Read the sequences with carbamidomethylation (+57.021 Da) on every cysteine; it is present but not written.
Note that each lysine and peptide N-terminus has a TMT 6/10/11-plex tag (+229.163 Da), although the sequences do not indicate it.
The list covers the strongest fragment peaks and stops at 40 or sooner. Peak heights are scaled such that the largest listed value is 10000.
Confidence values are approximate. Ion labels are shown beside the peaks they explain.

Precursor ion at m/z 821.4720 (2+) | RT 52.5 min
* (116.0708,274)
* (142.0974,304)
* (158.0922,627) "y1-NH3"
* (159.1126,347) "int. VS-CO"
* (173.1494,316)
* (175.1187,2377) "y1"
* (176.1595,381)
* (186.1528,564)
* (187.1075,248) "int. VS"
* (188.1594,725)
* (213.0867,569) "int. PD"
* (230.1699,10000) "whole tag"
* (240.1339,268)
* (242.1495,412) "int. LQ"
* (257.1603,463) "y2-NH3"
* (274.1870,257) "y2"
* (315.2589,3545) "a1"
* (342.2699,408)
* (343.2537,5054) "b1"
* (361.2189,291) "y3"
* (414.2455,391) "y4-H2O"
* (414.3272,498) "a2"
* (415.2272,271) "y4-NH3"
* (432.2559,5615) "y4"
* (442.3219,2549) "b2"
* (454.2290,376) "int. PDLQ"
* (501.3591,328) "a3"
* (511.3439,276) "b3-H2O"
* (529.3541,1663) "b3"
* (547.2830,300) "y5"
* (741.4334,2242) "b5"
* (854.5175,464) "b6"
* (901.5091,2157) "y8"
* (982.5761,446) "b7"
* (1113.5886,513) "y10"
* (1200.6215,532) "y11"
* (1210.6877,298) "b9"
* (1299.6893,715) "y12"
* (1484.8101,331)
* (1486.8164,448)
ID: IVSPDLQLDASVR
Assignment confidence: secure
Mods: only the fixed ones | Elemental formula: C69[13C]4H125N18[15N]O23 | Monoisotopic mass: 1640.9300 Da | Intensity explained: 92% | Organism: Mus musculus | Precursor neutral mass: 1640.929 Da | Order not shown by the fragments: P4-D5

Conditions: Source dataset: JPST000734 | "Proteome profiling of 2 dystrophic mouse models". The sample analysed here came from Mus musculus. Experimental condition: strain: C57BL/6 background; material: tibialis anterior muscle; health: mixed: healthy and Duchenne muscular dystrophy models; time: 16 weeks of age; multiplexed genotypes: wild type, mdx, mdx52 (3 mice each); fraction: IEF fraction 22. The protease here was trypsin. Precursors were fragmented using HCD; instrument: Q Exactive.